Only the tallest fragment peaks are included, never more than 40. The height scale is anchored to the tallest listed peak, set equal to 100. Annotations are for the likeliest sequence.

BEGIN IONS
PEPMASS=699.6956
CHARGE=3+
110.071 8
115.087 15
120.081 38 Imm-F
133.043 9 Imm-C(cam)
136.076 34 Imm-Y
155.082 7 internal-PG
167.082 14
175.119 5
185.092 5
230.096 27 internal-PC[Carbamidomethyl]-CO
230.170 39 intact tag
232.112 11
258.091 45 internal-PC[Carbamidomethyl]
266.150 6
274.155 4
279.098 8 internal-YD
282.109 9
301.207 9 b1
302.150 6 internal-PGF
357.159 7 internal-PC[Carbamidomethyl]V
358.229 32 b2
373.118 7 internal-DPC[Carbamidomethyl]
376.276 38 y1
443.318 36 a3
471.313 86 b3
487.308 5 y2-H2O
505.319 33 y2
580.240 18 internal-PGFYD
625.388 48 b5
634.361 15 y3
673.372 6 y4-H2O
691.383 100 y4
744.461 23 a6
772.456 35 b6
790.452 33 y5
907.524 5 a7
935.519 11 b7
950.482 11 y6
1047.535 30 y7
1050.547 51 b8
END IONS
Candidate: [TMT6plex]-AGLPGFYDPC[Carbamidomethyl]VGEEK[TMT6plex] - 0.99
Elemental formula: C89[13C]8H147N19[15N]2O28S | Explained intensity: 92% | Bond coverage: 13 of 14 | Taxon: Homo sapiens | Neutral mass: 2096.065 Da

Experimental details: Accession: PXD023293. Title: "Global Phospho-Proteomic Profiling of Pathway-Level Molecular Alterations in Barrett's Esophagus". Species: Homo sapiens. Sample details: material: esophageal biopsy; multiplexed: Barrett's esophagus, paired adjacent normal and non-Barrett's control biopsies. Proteolytic enzyme: trypsin. Instrument used: Q Exactive HF-X. Fragment peaks have been charge-reduced to 1+ wherever their charge could be determined.